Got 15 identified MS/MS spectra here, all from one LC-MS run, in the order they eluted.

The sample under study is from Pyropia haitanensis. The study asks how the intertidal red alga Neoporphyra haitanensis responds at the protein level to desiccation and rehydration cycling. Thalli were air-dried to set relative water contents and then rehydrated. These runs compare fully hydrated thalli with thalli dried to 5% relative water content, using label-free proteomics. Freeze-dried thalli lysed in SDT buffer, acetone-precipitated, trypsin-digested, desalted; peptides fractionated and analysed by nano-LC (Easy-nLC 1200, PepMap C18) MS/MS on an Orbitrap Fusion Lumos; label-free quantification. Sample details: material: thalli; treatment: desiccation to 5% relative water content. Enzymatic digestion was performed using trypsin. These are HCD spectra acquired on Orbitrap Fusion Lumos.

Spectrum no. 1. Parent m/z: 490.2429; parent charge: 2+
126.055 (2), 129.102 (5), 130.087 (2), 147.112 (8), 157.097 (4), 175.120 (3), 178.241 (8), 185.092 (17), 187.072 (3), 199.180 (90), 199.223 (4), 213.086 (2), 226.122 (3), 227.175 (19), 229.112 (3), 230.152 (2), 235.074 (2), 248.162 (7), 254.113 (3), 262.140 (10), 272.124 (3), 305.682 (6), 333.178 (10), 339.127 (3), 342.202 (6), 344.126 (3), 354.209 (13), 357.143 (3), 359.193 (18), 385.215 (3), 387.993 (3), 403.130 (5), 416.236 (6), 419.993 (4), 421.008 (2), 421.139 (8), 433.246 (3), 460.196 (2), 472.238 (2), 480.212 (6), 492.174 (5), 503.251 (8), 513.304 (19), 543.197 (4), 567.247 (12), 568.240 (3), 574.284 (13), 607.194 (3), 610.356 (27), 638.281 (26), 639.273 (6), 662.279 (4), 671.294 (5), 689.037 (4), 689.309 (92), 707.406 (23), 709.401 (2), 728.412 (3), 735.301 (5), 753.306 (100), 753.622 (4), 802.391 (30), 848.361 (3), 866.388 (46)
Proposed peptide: ILDASM[Oxidation]ADK
Reliability: confident, 99%
Neutral mass: 978.471 Da
Annotated peaks:
mz,ion
129.102,y1-H2O
130.087,y1-NH3
147.112,y1
187.072,internal DA
199.180,a2
227.175,b2
235.074,internal SM[Oxidation]
262.140,y2
333.178,y3
342.202,b3
421.139,internal DASM[Oxidation]
480.212,y4
567.247,y5
574.284,y6-CH4SO
638.281,y6
689.309,y7-CH4SO
735.301,y7-H2O
753.306,y7
802.391,y8-CH4SO
866.388,y8

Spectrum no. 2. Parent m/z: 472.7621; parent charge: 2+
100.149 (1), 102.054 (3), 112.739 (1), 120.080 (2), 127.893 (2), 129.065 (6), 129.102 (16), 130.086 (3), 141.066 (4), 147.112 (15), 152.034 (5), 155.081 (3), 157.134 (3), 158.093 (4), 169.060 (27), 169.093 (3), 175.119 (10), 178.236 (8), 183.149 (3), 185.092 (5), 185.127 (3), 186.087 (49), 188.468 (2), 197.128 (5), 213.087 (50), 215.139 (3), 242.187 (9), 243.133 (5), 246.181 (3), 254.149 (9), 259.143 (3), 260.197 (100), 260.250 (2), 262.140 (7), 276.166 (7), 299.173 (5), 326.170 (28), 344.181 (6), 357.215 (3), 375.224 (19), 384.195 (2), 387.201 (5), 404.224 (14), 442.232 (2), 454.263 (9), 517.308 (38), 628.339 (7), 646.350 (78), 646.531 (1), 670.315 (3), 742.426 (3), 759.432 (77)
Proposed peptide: GQIEIQTR
Reliability: confident, 99%
Neutral mass: 943.510 Da
Annotated peaks:
mz,ion
102.054,imm E
158.093,a2
169.060,b2-NH3
175.119,y1
186.087,b2
215.139,internal IE-CO
243.133,internal IE
259.143,y2-NH3
276.166,y2
299.173,b3
387.201,y3-NH3
404.224,y3
517.308,y4
628.339,y5-H2O
646.350,y5
759.432,y6

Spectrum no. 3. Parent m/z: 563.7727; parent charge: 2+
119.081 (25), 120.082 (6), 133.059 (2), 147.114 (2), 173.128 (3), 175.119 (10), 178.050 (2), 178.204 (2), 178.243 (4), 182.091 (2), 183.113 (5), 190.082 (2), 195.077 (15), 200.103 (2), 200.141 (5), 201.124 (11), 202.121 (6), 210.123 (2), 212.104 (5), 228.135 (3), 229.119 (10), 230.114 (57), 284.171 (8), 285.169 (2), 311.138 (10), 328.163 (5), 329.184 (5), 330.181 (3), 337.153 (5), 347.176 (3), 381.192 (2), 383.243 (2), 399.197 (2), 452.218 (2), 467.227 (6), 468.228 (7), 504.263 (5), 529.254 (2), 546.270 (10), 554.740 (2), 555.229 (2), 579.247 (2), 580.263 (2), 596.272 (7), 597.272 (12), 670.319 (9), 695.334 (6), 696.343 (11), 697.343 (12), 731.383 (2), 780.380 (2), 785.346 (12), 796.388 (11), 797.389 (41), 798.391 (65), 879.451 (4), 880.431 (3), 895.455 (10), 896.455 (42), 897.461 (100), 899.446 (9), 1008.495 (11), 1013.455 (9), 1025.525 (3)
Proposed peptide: LDLDGDDVHK
Reliability: fairly confident, 90%
Neutral mass: 1125.531 Da
Annotated peaks:
mz,ion
147.114,y1
201.124,a2
229.119,b2
284.171,y2
383.243,y3
596.272,y5-NH3
670.319,y6
785.346,y7
880.431,y8-H2O
1013.455,y9
Further peaks fit a co-eluting peptide: TQVTVEYER/2 at m/z 562.78, with y1 175.119, b2 230.114, b3 329.184, y3 467.227, y5 695.334, y6 796.388, y7 895.455

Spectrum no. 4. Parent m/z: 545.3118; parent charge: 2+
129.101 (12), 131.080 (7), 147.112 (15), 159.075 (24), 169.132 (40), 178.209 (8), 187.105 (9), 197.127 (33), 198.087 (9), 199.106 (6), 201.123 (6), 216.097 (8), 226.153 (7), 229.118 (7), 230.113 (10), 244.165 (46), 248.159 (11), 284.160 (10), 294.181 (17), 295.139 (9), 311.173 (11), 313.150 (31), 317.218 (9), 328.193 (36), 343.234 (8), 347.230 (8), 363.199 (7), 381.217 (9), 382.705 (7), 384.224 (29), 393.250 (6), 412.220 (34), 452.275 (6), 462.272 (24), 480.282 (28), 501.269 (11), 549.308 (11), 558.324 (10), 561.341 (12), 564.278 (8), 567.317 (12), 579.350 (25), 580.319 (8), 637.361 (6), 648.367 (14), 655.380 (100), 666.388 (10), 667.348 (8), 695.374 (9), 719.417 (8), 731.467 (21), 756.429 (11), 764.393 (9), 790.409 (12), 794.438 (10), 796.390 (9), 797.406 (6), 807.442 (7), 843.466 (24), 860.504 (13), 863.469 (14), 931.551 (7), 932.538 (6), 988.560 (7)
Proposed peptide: TGAEGTLLVTK
Reliability: confident, 99%
Neutral mass: 1088.609 Da
Annotated peaks:
mz,ion
129.101,y1-H2O
131.080,a2
147.112,y1
159.075,b2
230.113,b3
248.159,y2
347.230,y3
731.467,y7
843.466,y8-NH3
860.504,y8
931.551,y9
988.560,y10
Further peaks fit a co-eluting peptide: VPPVSVSQSTPTNVPK/3 at m/z 546.30, with b2 197.127, y2 244.165, b3 294.181, y3 343.234, b4 393.250, b5 480.282, y5 558.324, b6 579.350, b8 794.438

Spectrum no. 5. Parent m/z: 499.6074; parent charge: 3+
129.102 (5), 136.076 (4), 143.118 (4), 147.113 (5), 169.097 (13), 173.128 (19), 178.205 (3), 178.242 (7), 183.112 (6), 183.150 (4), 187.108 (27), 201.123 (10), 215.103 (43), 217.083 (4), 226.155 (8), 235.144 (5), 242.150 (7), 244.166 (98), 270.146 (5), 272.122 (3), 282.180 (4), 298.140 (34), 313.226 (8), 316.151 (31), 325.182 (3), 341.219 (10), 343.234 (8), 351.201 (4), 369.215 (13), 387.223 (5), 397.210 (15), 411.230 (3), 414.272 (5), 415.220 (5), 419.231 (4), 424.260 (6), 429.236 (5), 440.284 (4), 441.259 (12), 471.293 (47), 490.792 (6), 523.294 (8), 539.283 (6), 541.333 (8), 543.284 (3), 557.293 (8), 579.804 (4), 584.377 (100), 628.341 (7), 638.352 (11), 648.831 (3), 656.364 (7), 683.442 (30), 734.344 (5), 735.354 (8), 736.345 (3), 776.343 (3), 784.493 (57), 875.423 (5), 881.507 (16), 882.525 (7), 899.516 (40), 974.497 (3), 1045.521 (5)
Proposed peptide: AAVPLAVVEDKDGGR
Reliability: fairly confident, 90%
Neutral mass: 1495.800 Da
Annotated peaks:
mz,ion
242.150,b3
579.804,y11++
628.341,y12++
776.343,y7
875.423,y8
974.497,y9
1045.521,y10
Further peaks fit a co-eluting peptide: VDTVIGAVPK/2 at m/z 499.80, with y1 147.113, b2 215.103, y2 244.166, b3 316.151, y3 343.234, y4 414.272, b4 415.220, y5 471.293, y6 584.377, b7 656.364, y7 683.442, y8 784.493, y9 899.516

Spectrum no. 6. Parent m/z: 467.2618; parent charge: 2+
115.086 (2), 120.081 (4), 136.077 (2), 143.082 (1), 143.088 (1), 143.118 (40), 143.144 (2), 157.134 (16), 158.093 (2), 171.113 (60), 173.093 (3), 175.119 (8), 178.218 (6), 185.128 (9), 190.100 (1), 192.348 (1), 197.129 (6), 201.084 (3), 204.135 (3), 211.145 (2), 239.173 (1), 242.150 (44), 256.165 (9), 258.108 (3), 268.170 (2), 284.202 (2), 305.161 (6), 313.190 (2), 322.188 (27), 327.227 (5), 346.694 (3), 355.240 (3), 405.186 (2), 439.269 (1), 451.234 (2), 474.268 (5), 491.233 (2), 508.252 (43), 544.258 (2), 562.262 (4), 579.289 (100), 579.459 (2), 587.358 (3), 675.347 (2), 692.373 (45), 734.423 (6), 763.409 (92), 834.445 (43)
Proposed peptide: VAALAGEFR
Reliability: confident, 99%
Neutral mass: 932.509 Da
Annotated peaks:
mz,ion
115.086,internal AA-CO
120.081,imm F
143.082,internal AA
143.118,a2
157.134,internal AL-CO
158.093,y1-NH3
171.113,b2
175.119,y1
185.128,internal AL
242.150,b3
256.165,internal AAL
258.108,internal AGE
305.161,y2-NH3
313.190,internal ALAG
322.188,y2
451.234,y3
508.252,y4
562.262,y5-NH3
579.289,y5
675.347,y6-NH3
692.373,y6
763.409,y7
834.445,y8

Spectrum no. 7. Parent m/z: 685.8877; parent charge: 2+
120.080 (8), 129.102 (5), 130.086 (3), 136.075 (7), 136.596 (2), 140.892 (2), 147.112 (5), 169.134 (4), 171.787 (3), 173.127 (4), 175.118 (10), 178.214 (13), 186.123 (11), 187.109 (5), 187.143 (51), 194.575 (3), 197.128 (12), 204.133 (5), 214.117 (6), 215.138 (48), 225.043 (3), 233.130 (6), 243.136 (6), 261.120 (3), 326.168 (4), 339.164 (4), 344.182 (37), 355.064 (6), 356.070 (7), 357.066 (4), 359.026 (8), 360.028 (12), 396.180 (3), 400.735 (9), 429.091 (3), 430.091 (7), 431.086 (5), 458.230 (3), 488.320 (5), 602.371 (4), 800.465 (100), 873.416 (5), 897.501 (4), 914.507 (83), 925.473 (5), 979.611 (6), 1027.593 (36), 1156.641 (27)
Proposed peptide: TLEINPTNSIIR
Reliability: confident, 99%
Neutral mass: 1369.761 Da
Annotated peaks:
mz,ion
175.118,y1
187.143,a2
197.128,b2-H2O
215.138,b2
243.136,internal LE
326.168,b3-H2O
344.182,b3
400.735,y7++
488.320,y4
602.371,y5
800.465,y7
914.507,y8
1027.593,y9
1156.641,y10

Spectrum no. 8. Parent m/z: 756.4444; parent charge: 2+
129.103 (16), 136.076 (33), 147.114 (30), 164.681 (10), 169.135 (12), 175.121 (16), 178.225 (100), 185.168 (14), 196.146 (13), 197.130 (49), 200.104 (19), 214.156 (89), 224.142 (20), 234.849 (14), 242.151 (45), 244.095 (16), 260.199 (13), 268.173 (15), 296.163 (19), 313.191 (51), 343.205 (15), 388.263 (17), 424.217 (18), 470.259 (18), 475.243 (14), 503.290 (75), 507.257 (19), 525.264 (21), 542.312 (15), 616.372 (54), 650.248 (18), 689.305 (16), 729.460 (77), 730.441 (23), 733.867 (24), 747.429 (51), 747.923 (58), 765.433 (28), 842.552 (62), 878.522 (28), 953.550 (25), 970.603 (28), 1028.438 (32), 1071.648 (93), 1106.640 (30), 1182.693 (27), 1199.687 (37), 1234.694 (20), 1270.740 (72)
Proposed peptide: QLAQTQIIIDQIK
Reliability: confident, 99%
Neutral mass: 1510.874 Da
Annotated peaks:
mz,ion
129.103,y1-H2O
147.114,y1
200.104,internal AQ
214.156,a2
224.142,b2-H2O
242.151,b2
244.095,internal DQ
260.199,y2
296.163,b3-NH3
313.191,b3
388.263,y3
424.217,b4-NH3
503.290,y4
525.264,b5-NH3
616.372,y5
729.460,y6
747.923,precursor-NH3++
765.433,b7-H2O
842.552,y7
878.522,b8-H2O
970.603,y8
1071.648,y9
1106.640,b10-H2O
1182.693,y10-NH3
1234.694,b11-H2O
1270.740,y11

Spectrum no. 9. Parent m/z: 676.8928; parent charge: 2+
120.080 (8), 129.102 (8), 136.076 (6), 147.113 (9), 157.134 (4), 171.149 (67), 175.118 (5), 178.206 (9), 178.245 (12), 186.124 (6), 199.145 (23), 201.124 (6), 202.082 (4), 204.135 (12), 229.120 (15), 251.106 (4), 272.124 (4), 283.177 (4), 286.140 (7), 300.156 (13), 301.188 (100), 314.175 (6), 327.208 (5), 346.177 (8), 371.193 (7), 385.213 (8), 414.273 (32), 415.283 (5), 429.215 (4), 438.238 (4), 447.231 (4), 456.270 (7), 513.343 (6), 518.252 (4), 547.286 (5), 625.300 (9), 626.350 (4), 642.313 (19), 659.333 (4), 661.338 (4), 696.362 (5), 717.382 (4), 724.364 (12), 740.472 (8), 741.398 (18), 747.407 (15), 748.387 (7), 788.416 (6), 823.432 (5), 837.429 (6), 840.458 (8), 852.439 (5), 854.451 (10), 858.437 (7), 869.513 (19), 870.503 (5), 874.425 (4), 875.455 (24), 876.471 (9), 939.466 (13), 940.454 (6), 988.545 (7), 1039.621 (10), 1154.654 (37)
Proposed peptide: VVDGLENLVLPGK
Reliability: confident, 99%
Neutral mass: 1351.771 Da
Annotated peaks:
mz,ion
129.102,y1-H2O
147.113,y1
171.149,a2
186.124,y2-H2O
199.145,b2
204.135,y2
272.124,internal VDG
283.177,y3-H2O
286.140,internal DGL
300.156,internal GLE
301.188,y3
314.175,b3
371.193,b4
414.273,y4
513.343,y5
740.472,y7
823.432,b8-NH3
840.458,b8
869.513,y8
1039.621,y10
1154.654,y11

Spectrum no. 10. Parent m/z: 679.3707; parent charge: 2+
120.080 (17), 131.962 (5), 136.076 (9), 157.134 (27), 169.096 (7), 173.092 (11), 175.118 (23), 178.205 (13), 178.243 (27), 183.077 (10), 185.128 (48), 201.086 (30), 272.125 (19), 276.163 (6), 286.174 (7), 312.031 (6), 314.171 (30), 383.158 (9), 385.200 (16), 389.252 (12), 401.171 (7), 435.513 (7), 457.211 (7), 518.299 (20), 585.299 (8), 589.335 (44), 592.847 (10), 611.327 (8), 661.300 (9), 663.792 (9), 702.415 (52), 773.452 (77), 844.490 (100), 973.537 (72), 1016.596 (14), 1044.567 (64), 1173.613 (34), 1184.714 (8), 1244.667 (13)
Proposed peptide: LAEAEAALAELTR
Reliability: confident, 99%
Neutral mass: 1356.727 Da
Annotated peaks:
mz,ion
157.134,a2
173.092,internal AE-CO
175.118,y1
183.077,internal AE-H2O
185.128,b2
201.086,internal AE
272.125,internal AEA
276.163,y2
286.174,a3
314.171,b3
389.252,y3
518.299,y4
585.299,b6
589.335,y5
702.415,y6
773.452,y7
844.490,y8
973.537,y9
1044.567,y10
1173.613,y11
1244.667,y12

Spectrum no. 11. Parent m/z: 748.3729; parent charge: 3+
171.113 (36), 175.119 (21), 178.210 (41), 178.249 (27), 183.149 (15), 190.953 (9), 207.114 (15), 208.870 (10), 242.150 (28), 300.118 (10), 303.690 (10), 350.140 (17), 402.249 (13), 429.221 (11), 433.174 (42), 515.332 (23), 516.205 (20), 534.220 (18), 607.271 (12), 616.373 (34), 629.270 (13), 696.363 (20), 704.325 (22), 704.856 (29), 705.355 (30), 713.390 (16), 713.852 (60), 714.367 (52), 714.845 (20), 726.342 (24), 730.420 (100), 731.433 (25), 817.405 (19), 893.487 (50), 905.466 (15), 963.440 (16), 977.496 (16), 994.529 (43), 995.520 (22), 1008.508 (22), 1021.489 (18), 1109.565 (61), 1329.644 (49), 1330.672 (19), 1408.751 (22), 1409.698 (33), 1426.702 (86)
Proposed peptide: AVAYDSPIPGYDTYNTLNLR
Reliability: confident, 99%
Neutral mass: 2242.097 Da
Annotated peaks:
mz,ion
171.113,b2
175.119,y1
242.150,b3
300.118,internal DSP
402.249,y3
433.174,internal PGYD
515.332,y4
534.220,internal PGYDT
607.271,b6
616.373,y5
704.325,b7
713.390,y6-NH3
713.852,y12++
730.420,y6
817.405,b8
893.487,y7
977.496,y8-NH3
994.529,y8
1109.565,y9
1329.644,y11
1426.702,y12

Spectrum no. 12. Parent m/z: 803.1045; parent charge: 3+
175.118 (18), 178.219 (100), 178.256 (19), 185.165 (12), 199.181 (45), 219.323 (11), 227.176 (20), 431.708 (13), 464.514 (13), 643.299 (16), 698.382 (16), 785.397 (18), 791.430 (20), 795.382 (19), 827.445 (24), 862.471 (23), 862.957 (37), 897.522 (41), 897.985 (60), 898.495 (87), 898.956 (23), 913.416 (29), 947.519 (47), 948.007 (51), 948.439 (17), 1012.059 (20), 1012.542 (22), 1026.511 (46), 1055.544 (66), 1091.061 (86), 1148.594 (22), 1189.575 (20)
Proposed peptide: ILASEVAAAADRGEGVPGEAAALLR
Reliability: fairly confident, 90%
Neutral mass: 2406.292 Da
Annotated peaks:
mz,ion
175.118,y1
199.181,a2
227.176,b2
698.382,y14++
791.430,y16++
862.471,y18++
897.522,b10
897.985,y19++
898.495,y19++ isotope
947.519,y20++
1012.059,y21++
1012.542,b11
1055.544,y22++
1091.061,y23++

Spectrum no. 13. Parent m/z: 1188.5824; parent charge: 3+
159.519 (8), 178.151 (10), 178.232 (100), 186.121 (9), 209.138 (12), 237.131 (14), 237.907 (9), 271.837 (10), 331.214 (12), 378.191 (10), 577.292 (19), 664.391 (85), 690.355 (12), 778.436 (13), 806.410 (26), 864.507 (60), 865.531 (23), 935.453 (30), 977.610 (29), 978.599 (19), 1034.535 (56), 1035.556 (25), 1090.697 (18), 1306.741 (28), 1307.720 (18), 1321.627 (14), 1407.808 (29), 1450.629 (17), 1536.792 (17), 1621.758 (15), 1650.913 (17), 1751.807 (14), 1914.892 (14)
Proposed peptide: HVGDLGNIEVGDDQTAEYDQTSELISLPHVVGR
Reliability: fairly confident, 90%
Neutral mass: 3562.725 Da
Annotated peaks:
mz,ion
209.138,a2
237.131,b2
331.214,y3
664.391,y6
806.410,b8
864.507,y8
935.453,b9
977.610,y9
1034.535,b10
1090.697,y10
1306.741,y12
1321.627,b13
1407.808,y13
1621.758,b16
1650.913,y15

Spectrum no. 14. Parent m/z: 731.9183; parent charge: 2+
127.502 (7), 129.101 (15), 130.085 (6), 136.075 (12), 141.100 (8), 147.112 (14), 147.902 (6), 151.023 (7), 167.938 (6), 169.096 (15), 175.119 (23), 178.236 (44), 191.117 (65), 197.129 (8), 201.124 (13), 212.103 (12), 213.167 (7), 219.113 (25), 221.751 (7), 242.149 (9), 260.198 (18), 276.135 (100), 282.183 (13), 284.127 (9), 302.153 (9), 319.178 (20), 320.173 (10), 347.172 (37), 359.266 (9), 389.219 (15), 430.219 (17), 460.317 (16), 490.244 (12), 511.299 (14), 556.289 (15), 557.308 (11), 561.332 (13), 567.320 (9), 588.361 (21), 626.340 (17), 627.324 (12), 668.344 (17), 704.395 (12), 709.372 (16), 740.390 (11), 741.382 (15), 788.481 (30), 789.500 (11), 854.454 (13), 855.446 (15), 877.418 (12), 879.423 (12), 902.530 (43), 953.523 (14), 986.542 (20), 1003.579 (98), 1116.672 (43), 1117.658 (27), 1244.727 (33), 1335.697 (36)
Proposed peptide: AFGALTNSIQTVLK
Reliability: confident, 99%
Neutral mass: 1461.822 Da
Annotated peaks:
mz,ion
130.085,y1-NH3
147.112,y1
191.117,a2
201.124,internal SI
219.113,b2
242.149,internal IQ
260.198,y2
276.135,b3
319.178,a4
347.172,b4
359.266,y3
389.219,internal FGAL
460.317,y4
788.481,y7
902.530,y8
986.542,y9-NH3
1003.579,y9
1116.672,y10
1244.727,y12

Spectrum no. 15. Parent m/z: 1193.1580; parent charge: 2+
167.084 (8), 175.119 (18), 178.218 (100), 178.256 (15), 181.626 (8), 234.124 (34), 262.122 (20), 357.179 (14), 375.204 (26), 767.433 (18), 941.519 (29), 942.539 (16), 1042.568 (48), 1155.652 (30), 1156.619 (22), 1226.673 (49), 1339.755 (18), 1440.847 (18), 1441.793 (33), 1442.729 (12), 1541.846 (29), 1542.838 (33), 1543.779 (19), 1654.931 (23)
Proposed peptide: NFIPSATLTTLAITPENEALLR
Reliability: fairly confident, 90%
Neutral mass: 2384.301 Da
Annotated peaks:
mz,ion
175.119,y1
234.124,a2
262.122,b2
357.179,internal PSAT
375.204,b3
941.519,y8
1042.568,y9
1155.652,y10
1226.673,y11
1339.755,y12
1541.846,b15
1542.838,b15 isotope
1654.931,y15